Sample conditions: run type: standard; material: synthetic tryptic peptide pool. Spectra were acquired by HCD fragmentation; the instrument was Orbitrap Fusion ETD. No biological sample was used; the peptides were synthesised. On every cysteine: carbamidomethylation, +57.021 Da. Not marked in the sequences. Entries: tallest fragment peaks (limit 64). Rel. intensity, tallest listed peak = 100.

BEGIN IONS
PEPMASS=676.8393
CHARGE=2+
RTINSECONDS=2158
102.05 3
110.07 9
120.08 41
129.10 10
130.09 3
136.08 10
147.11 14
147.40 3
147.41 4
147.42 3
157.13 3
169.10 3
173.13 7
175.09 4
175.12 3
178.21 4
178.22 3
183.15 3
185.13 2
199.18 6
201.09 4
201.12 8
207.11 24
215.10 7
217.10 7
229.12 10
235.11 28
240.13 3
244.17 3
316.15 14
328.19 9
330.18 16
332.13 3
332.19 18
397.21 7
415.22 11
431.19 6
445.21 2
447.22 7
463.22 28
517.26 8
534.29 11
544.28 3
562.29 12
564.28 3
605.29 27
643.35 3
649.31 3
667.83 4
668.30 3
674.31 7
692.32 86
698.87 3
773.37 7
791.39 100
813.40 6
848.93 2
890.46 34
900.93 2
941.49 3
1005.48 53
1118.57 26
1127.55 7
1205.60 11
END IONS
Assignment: FSLDVVSGTDGQK, 99%
Mods: none
Theoretical neutral mass: 1351.6620 Da
Error: +1.5 ppm
Residues whose order the peaks leave open: G8-T9, G11-Q12
Interpreted peaks: {"120.08": "immonium F", "129.10": "y1-H2O", "130.09": "y1-NH3", "147.11": "y1", "173.13": "internal SL-CO", "201.12": "internal SL", "207.11": "a2", "215.10": "internal DV", "217.10": "b2-H2O", "229.12": "internal LD", "235.11": "b2", "316.15": "internal SLD", "328.19": "internal LDV", "330.18": "b3-H2O", "332.19": "y3", "415.22": "internal SLDV", "445.21": "b4-H2O", "447.22": "y4", "463.22": "b4", "534.29": "a5", "544.28": "b5-H2O", "562.29": "b5", "605.29": "y6", "643.35": "b6-H2O", "667.83": "parent-H2O++", "674.31": "y7-H2O", "692.32": "y7", "773.37": "y8-H2O", "791.39": "y8", "890.46": "y9", "1005.48": "y10", "1118.57": "y11", "1205.60": "y12"}